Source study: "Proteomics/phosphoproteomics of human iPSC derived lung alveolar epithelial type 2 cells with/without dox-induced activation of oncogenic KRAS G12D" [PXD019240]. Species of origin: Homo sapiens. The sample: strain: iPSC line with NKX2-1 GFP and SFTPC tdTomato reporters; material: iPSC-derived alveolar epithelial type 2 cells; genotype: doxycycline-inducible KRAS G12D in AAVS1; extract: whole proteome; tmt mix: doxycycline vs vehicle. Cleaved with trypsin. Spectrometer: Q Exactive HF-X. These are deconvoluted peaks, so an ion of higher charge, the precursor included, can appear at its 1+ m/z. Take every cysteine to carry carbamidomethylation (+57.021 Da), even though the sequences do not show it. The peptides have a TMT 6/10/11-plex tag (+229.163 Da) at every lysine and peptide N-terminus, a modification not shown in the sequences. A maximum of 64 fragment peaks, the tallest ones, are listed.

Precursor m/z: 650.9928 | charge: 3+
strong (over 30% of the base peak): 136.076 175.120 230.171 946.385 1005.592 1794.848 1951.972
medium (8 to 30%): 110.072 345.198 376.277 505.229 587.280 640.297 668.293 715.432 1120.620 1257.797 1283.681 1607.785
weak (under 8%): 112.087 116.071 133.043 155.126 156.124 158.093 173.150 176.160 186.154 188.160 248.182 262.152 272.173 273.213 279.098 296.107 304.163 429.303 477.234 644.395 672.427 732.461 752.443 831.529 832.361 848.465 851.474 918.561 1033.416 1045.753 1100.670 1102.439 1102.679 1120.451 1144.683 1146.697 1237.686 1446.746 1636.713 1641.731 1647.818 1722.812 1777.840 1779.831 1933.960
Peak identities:
* 175.120 = y(1) +R
* 304.163 = y(2) +E
* 345.198 = b(1) +D
* 1647.818 = b(15)
* 158.093 = y(1)-NH3
* 112.087 = Imm-R-NH3
* 230.171 = cleaved tag
Possible sequences:
1. DLGVGTSM[Oxidation]EGASPLSER	low, 60%
2. none of these	low, 40%
Measured neutral mass: 1949.957 Da